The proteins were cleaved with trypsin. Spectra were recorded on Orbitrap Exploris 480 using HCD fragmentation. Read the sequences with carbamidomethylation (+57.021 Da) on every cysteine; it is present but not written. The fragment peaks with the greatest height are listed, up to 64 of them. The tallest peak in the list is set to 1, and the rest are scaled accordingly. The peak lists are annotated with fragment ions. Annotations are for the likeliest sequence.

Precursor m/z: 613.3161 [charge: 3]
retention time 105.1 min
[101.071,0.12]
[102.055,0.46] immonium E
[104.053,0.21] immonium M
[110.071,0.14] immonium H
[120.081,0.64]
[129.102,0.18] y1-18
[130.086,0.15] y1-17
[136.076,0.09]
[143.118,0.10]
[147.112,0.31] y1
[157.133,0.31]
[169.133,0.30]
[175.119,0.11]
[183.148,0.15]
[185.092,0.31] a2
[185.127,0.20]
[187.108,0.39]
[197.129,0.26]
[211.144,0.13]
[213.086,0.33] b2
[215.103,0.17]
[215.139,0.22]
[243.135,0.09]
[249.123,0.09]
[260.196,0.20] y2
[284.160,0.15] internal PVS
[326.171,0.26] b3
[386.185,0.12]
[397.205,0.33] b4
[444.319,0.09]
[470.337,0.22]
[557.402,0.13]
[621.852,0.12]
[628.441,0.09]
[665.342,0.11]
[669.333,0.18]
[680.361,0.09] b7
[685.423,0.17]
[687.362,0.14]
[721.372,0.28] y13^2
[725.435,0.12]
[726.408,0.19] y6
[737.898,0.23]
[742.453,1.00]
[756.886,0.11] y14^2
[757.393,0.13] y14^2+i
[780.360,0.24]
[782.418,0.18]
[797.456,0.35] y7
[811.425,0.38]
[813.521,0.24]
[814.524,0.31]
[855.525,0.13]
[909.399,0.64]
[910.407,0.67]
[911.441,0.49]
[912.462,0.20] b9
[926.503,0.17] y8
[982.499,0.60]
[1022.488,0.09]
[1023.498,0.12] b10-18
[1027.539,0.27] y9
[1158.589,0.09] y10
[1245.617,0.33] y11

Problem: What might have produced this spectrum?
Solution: DPIAPVSMTEALSEHLK
Reliability: 0.99
Lower-ranked matches: none
Likely co-fragmented peptide: RPQPDADELANAIALIK [z=3] - y4 444.319, y5 557.402, y6 628.441, b7 780.360, y8 813.521, b9 1022.488